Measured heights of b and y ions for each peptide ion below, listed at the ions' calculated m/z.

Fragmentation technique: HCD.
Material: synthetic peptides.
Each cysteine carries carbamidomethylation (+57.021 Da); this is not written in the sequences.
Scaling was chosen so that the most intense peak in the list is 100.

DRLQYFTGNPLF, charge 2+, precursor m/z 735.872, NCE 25
166.086 3 y1
272.135 1 b2
279.170 4 y2
376.223 45 y3
385.219 3 b3
412.208 1 b6^2
462.732 6 b7^2
490.266 2 y4
491.243 1 b8^2
513.278 10 b4
547.287 1 y5
548.265 21 b9^2
596.791 24 b10^2
648.335 4 y6
653.333 4 b11^2
676.341 10 b5
795.404 4 y7
823.410 15 b6
924.457 9 b7
958.467 1 y8
981.479 8 b8
1095.522 100 b9
1305.659 3 b11

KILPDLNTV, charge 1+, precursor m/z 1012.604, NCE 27
219.134 1 y2
242.186 1 b2
333.177 1 y3
355.270 5 b3
446.261 2 y4
452.323 1 b4
567.350 20 b5
658.341 100 y6
680.434 22 b6
771.425 37 y7
794.477 14 b7
884.509 3 y8
895.525 17 b8

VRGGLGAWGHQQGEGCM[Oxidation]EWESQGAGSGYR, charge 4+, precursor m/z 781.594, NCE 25
175.119 11 y1
256.177 2 b2
338.182 4 y2
395.204 8 y3
398.191 5 y8^2
441.707 5 y9^2
482.236 10 y4
539.257 47 y5
560.294 7 b11^2
599.268 4 y11^2
610.294 19 y6
611.362 6 b7
624.323 14 b12^2
652.834 10 b13^2
667.316 92 y7
704.976 14 b19^3
717.355 39 b14^2
745.866 21 b15^2
747.990 13 b20^3
795.374 33 y8
797.442 5 b8
825.881 35 b16^2
838.694 13 b23^3
882.406 74 y9
899.399 30 b17^2
963.920 100 b18^2
991.522 6 b10
1011.449 44 y10
1056.960 20 b19^2
1121.481 17 b20^2
1164.997 6 b21^2
1197.528 11 y11
1247.639 5 b12
1326.571 5 y12